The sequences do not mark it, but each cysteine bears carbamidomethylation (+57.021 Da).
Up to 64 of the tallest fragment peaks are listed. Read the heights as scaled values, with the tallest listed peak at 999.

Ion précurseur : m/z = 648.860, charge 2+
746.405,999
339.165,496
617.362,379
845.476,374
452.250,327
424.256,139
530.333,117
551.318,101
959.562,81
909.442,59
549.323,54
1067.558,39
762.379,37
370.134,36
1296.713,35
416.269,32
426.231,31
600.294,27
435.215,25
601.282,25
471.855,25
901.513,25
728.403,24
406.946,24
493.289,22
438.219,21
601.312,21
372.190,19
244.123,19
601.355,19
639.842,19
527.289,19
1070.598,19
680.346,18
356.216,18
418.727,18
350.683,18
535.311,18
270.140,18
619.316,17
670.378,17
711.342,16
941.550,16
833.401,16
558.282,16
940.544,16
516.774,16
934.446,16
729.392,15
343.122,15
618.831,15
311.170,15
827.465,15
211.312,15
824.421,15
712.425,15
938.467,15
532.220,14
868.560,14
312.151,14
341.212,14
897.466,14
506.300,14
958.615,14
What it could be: unassigned

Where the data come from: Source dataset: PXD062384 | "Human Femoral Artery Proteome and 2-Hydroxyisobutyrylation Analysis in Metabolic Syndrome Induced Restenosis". The sample was prepared from Homo sapiens. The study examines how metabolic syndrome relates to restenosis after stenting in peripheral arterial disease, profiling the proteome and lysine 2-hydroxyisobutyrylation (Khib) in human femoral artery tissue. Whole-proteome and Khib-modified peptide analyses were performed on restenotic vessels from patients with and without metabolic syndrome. Peptides were generated by digestion with trypsin. The instrument in this experiment was timsTOF Pro. Peaks come from MaxQuant's processed lists, in which most multiply charged fragments are given as 1+.